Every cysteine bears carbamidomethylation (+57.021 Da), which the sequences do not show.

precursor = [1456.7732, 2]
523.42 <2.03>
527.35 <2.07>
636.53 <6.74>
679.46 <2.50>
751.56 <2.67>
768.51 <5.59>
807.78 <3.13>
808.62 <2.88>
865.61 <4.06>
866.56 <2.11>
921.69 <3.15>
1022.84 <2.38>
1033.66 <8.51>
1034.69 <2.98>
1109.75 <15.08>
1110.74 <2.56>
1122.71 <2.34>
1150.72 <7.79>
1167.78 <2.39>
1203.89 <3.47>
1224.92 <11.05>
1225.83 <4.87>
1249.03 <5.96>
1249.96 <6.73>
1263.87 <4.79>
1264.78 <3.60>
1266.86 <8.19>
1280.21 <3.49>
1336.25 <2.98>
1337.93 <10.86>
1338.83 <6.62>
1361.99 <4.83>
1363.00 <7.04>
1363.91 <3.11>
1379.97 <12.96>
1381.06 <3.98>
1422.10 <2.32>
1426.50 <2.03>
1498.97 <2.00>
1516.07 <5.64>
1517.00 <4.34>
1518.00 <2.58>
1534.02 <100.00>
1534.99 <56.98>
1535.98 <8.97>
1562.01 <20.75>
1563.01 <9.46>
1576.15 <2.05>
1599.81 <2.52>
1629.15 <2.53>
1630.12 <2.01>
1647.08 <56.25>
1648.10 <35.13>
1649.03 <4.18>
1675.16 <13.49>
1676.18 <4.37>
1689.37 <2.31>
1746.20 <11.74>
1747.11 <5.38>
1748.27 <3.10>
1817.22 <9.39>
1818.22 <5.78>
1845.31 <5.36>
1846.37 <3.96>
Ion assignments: 679.46 y5, 921.69 y7, 1022.84 y8, 1109.75 y9, 1224.92 y10, 1337.93 y11, 1534.02 y13, 1647.08 y14, 1746.20 y15, 1817.22 y16, 768.51 b7, 1167.78 b12, 1266.86 b13, 1379.97 b14, 1576.15 b16, 1516.07 y13-H2O, 1629.15 y14-H2O, 523.42 b5-NH3, 636.53 b6-NH3, 751.56 b7-NH3, 865.61 b9-NH3, 1150.72 b12-NH3, 1249.96 b13-NH3, 1361.99 b14-H2O, 1363.00 b14-NH3, 866.56 b9-NH3 M+1, 1110.74 y9 M+1, 1225.83 y10 M+1, 1338.83 y11 M+1, 1363.91 b14-NH3 M+1, 1381.06 b14 M+1, 1534.99 y13 M+1, 1648.10 y14 M+1, 1747.11 y15 M+1, 1818.22 y16 M+1
Candidate sequences:
1. QILGQLDGGS(fo)VAVLPVIDSTNQYLLDR: fairly confident
Elemental formula: C128H210N34O43; Theoretical neutral mass: 2911.5291 Da; Error: +0.9 ppm; Explained intensity: 75%; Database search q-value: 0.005; Protein's organism: Escherichia coli

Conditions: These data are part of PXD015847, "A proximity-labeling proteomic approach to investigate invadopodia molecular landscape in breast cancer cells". Sample source (organism): Homo sapiens. BioID proximity biotinylation was used to map the in-cell neighbours of the invadopodia protein Tks5 in MDA-MB-231 breast cancer cells seeded on gelatin. Biotinylated proteins captured from cells expressing full-length Tks5-BirA*, PX-domain-deleted Tks5-BirA* (short form, not localized to invadopodia) or BirA* alone were compared by label-free quantification, with biological duplicates each injected three times. Conditions of this sample: strain: MDA-MB-231; material: cells; extract: avidin pulldown of biotinylated proteins. Protein cleavage by trypsin. Instrument for these spectra: LTQ Orbitrap Velos. Fragment m/z values are accurate only to about 0.5.